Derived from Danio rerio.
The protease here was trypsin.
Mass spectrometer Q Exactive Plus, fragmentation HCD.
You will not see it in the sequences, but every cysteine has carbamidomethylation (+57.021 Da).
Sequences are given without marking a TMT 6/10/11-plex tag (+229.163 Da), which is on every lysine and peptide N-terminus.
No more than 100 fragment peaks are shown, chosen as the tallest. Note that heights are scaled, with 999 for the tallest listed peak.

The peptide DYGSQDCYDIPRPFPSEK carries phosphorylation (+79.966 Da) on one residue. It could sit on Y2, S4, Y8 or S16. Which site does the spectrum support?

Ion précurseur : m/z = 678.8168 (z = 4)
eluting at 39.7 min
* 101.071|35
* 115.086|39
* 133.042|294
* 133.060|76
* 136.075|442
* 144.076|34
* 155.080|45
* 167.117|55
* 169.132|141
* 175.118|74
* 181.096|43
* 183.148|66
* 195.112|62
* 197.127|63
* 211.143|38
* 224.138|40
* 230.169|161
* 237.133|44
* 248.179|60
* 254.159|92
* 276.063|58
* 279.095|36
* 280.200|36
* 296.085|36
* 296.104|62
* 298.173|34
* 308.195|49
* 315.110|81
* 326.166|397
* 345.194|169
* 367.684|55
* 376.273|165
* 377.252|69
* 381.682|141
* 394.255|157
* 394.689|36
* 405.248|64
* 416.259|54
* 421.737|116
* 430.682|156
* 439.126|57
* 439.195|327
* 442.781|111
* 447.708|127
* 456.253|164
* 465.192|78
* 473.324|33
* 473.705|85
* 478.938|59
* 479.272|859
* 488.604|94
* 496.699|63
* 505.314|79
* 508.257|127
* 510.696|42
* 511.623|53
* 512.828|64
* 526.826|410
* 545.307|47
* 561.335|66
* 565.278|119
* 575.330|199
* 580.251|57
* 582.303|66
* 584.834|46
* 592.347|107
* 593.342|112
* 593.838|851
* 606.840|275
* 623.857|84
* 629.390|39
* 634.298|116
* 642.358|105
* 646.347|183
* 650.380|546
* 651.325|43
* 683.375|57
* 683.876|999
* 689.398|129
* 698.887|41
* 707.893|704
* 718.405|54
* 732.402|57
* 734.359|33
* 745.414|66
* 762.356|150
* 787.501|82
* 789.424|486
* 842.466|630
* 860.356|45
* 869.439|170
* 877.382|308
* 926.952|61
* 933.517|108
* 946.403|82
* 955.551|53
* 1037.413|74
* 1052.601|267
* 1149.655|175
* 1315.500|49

Ion(s) b2 at 508.257 and b3 at 565.278: match for S4, no match for Y2. Supporting ion data: y11²⁺ at 789.424, y12²⁺ at 869.439 and y13²⁺ at 926.952. Fit: S4, not Y8. y8²⁺ at 593.838, y9²⁺ at 650.380 and y10²⁺ at 707.893 can be matched with the modification on S4, but not with it on S16. Site: S4. Peptide: DYGS(ph)QDCYDIPRPFPSEK.

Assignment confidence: 99%
Interpreted peaks:
101.071: imm Q
133.042: imm C(cam)
136.075: imm Y
230.169: intact tag
326.166: internal-DIP
345.194: b1
376.273: y1
439.126: internal-DCY
505.314: y2
508.257: b2
545.307: y7²⁺
565.278: b3
584.834: y8-H2O²⁺
592.347: y3
593.838: y8²⁺
634.298: b4-H3PO4
650.380: y9²⁺
689.398: y4
698.887: y10-H2O²⁺
707.893: y10²⁺
762.356: b5-H3PO4
789.424: y11²⁺
869.439: y12²⁺
877.382: b6-H3PO4
926.952: y13²⁺
933.517: y6
1037.413: b7-H3PO4
1315.500: b9-H3PO4